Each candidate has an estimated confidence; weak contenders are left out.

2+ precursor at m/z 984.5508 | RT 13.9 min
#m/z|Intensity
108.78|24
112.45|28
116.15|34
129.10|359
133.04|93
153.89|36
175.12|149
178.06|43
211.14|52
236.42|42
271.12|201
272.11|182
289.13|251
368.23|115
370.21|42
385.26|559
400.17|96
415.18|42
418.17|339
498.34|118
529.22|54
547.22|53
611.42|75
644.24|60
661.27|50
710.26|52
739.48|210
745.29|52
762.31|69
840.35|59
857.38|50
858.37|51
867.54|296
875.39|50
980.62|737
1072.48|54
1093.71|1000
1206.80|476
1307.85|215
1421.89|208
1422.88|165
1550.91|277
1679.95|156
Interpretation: C(cam)KEENTIILQQLLPLR
Est. probability: 0.99
Mods: carbamidomethylation on C1
Formula: C86H150N24O26S
Theoretical neutral mass: 1967.0874 Da
Mass error: -0.2 ppm
Explained intensity: 87%
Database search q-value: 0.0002
Measured neutral mass: 1967.087 Da
Residues whose order the peaks leave open: C1-K2, P14-L15
Marked peaks:
| m/z | ion |
|---|---|
| 133.04 | a1 |
| 175.12 | y1 |
| 211.14 | int LP |
| 271.12 | b2-H2O |
| 272.11 | b2-NH3 |
| 289.13 | b2 |
| 368.23 | y3-NH3 |
| 370.21 | int LQQ |
| 385.26 | y3 |
| 400.17 | b3-H2O |
| 418.17 | b3 |
| 498.34 | y4 |
| 529.22 | b4-H2O |
| 547.22 | b4 |
| 611.42 | y5 |
| 644.24 | b5-NH3 |
| 661.27 | b5 |
| 739.48 | y6 |
| 745.29 | b6-NH3 |
| 762.31 | b6 |
| 857.38 | b7-H2O |
| 858.37 | b7-NH3 |
| 867.54 | y7 |
| 875.39 | b7 |
| 980.62 | y8 |
| 1093.71 | y9 |
| 1206.80 | y10 |
| 1307.85 | y11 |
| 1421.89 | y12 |
| 1550.91 | y13 |
| 1679.95 | y14 |

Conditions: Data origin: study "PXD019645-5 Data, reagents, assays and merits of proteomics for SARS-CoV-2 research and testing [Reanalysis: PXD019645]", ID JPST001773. enzyme=trypsin. Instrument for these spectra: Orbitrap Fusion Lumos.